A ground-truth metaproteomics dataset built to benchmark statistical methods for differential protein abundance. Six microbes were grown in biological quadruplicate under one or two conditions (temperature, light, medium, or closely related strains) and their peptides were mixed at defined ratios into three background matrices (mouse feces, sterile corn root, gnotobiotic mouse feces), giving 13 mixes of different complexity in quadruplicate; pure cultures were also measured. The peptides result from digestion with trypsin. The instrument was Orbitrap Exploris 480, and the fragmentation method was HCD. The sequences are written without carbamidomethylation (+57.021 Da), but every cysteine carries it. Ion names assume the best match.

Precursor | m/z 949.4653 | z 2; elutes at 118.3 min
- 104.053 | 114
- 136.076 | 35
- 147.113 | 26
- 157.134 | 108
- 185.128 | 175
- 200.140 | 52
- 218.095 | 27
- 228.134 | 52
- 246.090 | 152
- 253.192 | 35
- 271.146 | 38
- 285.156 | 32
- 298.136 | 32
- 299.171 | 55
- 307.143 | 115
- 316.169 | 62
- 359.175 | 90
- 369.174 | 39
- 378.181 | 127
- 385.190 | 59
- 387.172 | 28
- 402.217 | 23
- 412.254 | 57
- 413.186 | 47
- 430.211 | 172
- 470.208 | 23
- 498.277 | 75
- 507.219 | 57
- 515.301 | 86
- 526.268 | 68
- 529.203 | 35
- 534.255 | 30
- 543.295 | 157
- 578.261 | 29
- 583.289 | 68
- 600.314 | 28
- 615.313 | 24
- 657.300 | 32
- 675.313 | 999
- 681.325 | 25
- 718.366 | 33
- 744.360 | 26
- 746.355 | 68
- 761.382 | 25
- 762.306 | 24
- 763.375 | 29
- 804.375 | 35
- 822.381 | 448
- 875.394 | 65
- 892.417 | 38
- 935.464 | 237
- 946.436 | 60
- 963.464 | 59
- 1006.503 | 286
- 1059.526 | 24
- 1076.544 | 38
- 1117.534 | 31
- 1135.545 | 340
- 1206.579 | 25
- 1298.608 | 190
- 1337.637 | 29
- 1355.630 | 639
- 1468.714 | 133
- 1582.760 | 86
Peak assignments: Imm-M at 104.053 | Imm-Y at 136.076 | y1 at 147.113 | a2 at 157.134 | b2 at 185.128 | internal NL-CO at 200.140 | internal MN-CO at 218.095 | internal NL at 228.134 | internal MN at 246.090 | internal NLG at 285.156 | y2 at 307.143 | b3 at 316.169 | internal LMN at 359.175 | internal PAEA at 369.174 | y3 at 378.181 | a4 at 402.217 | b4-NH3 at 413.186 | b4 at 430.211 | y4 at 507.219 | a5 at 515.301 | b5-NH3 at 526.268 | internal PAEAC at 529.203 | b5 at 543.295 | y5 at 578.261 | b6-NH3 at 583.289 | b6 at 600.314 | y6-H2O at 657.300 | y6 at 675.313 | b7-NH3 at 746.355 | b7 at 763.375 | y7-H2O at 804.375 | y7 at 822.381 | b8-NH3 at 875.394 | b8 at 892.417 | y8 at 935.464 | b9-NH3 at 946.436 | b9 at 963.464 | y9 at 1006.503 | b10-NH3 at 1059.526 | b10 at 1076.544 | y10-H2O at 1117.534 | y10 at 1135.545 | b11-NH3 at 1206.579 | y11 at 1298.608 | y12 at 1355.630 | y13 at 1468.714 | y14 at 1582.760
Possible identities:
1. ALMNLGYEALFPAEACK - 99%
Formula: C85H132N20O25S2
Monoisotopic mass: 1896.9114 Da
Intensity explained: 90%
Measured neutral mass: 1896.916 Da
Stretches of unproven order: A1-L2